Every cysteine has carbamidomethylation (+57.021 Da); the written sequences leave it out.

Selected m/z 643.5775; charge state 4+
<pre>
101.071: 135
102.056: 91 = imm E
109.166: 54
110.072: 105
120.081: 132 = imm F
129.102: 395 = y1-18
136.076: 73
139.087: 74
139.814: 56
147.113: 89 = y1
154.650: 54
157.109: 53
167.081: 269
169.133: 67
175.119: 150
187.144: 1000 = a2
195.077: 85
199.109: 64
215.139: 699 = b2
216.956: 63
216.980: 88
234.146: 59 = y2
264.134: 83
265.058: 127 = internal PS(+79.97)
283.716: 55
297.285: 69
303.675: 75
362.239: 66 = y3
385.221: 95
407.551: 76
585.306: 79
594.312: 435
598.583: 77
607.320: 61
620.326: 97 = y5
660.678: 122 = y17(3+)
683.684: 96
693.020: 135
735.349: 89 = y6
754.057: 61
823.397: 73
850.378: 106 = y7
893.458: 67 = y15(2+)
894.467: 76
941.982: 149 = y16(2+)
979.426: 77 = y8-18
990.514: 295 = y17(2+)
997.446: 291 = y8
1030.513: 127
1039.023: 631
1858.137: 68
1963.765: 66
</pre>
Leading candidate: TLIPS(+79.97)PPPRPKNPVFDDEEKSK
Certainty: 0.99
Mods: phosphorylation on S5 | Elemental formula: C112H180N29O38P | Mass error: +1.1 ppm | Share of listed intensity explained: 51% | Bonds covered: 11 of 21 | Protein match: ADP-ribosylation factor-binding protein GGA3 (GGA3, Q9NZ52) | Location: 155-176 | Organism: Homo sapiens | Observed mass: 2570.281 Da | Stretches of unproven order: T1-L2, I3-S5, P8-V14

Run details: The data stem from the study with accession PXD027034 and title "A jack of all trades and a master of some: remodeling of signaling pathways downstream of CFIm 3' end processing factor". Species of origin: Homo sapiens. Recorded for this sample: material: cultured cells (cell line). Which instrument? Q Exactive HF.